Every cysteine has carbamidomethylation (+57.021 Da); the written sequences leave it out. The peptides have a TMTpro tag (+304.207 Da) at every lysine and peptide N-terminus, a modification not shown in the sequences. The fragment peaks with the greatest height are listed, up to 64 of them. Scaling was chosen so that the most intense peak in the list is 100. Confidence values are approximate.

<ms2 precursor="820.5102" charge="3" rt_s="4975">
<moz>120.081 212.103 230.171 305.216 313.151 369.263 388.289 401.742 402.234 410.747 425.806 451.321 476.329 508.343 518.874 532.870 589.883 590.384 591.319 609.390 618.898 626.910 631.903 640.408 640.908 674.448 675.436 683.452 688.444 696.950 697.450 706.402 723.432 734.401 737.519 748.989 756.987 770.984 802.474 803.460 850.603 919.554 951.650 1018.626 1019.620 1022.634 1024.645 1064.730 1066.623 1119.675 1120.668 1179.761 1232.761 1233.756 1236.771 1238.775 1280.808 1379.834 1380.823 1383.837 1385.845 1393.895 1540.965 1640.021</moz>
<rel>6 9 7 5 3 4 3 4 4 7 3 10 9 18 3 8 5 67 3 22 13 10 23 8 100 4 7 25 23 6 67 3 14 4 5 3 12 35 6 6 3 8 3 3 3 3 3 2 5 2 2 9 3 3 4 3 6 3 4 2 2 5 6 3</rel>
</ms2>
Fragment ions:
y1+ +K	451.321
y2+ +G	508.343
y3+ +T	609.390
y4+ +N	723.432
y5++ +P	410.747
y6+ +V	919.554
y7+ +F	1066.623
b1+ +K	737.519
b1++	369.263
b2+ +L	850.603
b2++	425.806
b3+ +T	951.650
b3++	476.329
b4+ +L	1064.730
b4++	532.870
b5+ +D	1179.761
b5++	590.384
b6+ +T	1280.808
b6++	640.908
b7+ +I	1393.895
b7++	697.450
b8+ +F	1540.965
b8++	770.984
b9+ +V	1640.021
y4-NH3+	706.402
y5-H2O+	802.474
y5-NH3+	803.460
y5-H2O++	401.742
y5-NH3++	402.234
b6-H2O++	631.903
b7-H2O++	688.444
PN internal	212.103
PNT internal	313.151
imm(F)	120.081
whole tag	305.216
Rank 1: KLTLDTIFVPNTGK, probability 99%
PTMs: only the fixed ones
Formula: C95[13C]21H194N20[15N]6O30
Share of listed intensity explained: 77%
Bond coverage: 13 of 13
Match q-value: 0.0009
Order taken from the database: none

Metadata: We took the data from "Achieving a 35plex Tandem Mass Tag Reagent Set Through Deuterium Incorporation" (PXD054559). The sample material stems from Homo sapiens. Sample details: material: cells. Proteins were digested with trypsin. MS/MS fragmentation: HCD.